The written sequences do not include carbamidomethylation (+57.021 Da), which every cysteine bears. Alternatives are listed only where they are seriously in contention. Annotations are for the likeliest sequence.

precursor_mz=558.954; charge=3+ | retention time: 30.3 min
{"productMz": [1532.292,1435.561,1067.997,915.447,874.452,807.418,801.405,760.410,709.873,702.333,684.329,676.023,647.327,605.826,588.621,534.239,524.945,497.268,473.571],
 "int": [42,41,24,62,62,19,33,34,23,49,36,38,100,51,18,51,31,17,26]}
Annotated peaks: 534.239 (y4), 647.327 (y5), 684.329 (b6-H2O), 702.333 (b6), 760.410 (y6), 801.405 (b7), 874.452 (y7), 915.447 (b8)
Call: KVEEESVNLLEEEK (confidence 90%)
Formula: C71H119N17O29
Intensity explained: 56%
Bond coverage: 5 of 13

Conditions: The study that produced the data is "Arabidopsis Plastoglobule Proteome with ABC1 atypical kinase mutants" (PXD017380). Source organism: Arabidopsis thaliana. The sample: strain: Col-0; time: 2.5 weeks growth; medium: soil, 16 hour photoperiod. enzyme=trypsin. Spectra from Q Exactive.